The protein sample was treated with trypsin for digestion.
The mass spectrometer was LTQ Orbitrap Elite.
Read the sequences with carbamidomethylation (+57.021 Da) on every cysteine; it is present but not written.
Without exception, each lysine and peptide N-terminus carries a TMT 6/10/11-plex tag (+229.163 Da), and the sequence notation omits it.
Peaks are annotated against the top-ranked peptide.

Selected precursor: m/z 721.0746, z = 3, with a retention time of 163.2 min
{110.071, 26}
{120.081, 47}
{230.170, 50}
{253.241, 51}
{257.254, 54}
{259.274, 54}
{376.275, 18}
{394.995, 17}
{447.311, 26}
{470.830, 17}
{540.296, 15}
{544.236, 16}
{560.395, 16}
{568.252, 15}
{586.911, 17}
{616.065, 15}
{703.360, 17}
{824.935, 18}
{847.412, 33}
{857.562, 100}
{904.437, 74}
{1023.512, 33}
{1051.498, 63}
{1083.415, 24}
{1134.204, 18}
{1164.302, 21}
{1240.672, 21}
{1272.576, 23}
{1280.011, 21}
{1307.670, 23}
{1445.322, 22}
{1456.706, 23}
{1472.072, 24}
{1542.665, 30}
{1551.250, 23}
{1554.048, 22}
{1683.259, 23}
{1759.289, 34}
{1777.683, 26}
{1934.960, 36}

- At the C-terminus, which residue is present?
  Lysine, i.e. K.

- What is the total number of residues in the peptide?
  17 residues long.

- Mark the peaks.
  y1 376.275
y2 447.311
y3 560.395
y6 857.562
b4 703.360
b6 847.412
b7 904.437
b8 1051.498
a8 1023.512
imm F 120.081
cleaved tag 230.170

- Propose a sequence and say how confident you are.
  ACIEGSGFVGPPSILAK
Posterior probability: 99%

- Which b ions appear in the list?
  b4, b6, b7 and b8.